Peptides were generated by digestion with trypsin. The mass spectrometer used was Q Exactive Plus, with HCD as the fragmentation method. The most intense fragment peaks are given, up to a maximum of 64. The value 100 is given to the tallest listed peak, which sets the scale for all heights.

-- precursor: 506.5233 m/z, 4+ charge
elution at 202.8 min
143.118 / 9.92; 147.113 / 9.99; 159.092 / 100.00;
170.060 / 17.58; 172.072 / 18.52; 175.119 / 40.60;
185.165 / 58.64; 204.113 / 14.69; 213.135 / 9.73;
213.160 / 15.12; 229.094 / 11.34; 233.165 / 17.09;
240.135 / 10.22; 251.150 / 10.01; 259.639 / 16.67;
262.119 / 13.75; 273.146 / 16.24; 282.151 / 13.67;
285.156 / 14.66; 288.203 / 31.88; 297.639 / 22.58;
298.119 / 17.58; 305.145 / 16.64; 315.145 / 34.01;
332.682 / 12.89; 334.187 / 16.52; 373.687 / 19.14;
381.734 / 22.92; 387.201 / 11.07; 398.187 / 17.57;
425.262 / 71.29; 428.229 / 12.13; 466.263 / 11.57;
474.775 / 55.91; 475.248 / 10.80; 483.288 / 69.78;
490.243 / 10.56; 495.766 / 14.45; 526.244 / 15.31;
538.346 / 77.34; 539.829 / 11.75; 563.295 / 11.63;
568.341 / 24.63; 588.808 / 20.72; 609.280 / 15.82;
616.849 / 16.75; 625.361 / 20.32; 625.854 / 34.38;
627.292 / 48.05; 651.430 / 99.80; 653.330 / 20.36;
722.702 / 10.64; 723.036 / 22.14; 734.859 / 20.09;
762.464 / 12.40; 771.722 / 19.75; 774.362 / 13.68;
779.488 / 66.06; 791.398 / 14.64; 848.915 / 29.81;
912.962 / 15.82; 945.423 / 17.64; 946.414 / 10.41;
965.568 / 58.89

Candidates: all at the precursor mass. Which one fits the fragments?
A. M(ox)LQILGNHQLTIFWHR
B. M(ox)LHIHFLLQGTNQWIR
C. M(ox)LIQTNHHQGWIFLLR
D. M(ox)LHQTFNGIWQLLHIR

Candidate D: M(ox)LHQTFNGIWQLLHIR.

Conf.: secure
Explained peaks:
ion	m/z
y1	175.119
y2	288.203
y3	425.262
y3++	213.135
y4	538.346
y5	651.430
y6	779.488
y7	965.568
y7++	483.288
y8++	539.829
y9++	568.341
y10++	625.361
y11+++	466.263
b3	398.187
b4	526.244
b5	627.292
b6	774.362
b8	945.423
y6-NH3	762.464
y6-NH3++	381.734
y7-NH3++	474.775
y10-NH3++	616.849
b3-CH4SO	334.187
b5-CH4SO	563.295
b5-H2O	609.280
b5-H2O++	305.145
b12-NH3++	734.859
b13-NH3++	791.398
internal NG	172.072
internal LH	251.150
internal FN	262.119
internal NGI	285.156
internal WQ	315.145
internal IWQ	428.229
imm(W)	159.092